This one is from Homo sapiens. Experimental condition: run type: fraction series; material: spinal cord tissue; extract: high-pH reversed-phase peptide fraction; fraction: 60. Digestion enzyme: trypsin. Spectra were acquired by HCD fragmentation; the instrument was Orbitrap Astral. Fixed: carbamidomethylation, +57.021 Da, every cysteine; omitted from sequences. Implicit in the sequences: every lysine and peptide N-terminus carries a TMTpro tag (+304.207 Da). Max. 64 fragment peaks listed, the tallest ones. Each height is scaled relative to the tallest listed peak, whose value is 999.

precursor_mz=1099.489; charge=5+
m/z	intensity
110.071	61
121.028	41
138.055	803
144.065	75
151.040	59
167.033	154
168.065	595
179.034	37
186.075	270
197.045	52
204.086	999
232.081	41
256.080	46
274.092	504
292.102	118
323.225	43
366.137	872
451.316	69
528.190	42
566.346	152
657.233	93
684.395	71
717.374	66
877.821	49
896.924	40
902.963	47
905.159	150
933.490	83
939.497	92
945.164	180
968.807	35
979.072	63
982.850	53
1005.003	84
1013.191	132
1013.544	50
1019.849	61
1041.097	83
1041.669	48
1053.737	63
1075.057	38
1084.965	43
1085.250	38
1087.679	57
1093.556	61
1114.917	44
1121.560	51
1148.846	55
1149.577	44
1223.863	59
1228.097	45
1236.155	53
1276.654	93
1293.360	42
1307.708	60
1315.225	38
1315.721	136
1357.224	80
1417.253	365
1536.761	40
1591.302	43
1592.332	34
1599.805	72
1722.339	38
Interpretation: ELHHLQEQN[Glycan:HexNAc5Hex6NeuAc3]VSNAFLDK selected as M+2 [probable, 90%]
Modifications: an N-glycan of composition HexNAc5Hex6NeuAc3 on N9
Molecular formula: C213[13C]14H362N36[15N]4O114
Bonds covered: 5 of 16
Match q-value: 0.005
Source protein: Ceruloplasmin (CP, P00450)
Species: Homo sapiens
Order not fixed by the main ion series: E1-H3, H4-N9, V10-A13, F14-L15
Identified fragments: H immonium = 110.071, ox HexNAc fragment = 138.055, ox HexNAc fragment = 144.065, ox HexNAc-2H2O = 168.065, ox HexNAc-H2O = 186.075, ox HexNAc = 204.086, ox NeuAc-H2O = 274.092, ox NeuAc = 292.102, ox HexHexNAc = 366.137, y1 = 451.316, ox Hex2HexNAc = 528.190, y2 = 566.346, ox HexHexNAcNeuAc = 657.233, b3 = 684.395, b9 2+ = 717.374, b13 2+ = 902.963, Y1 3+ = 945.164, Y0 2+ = 1315.721, Y1 2+ = 1417.253, Y3 2+ = 1599.805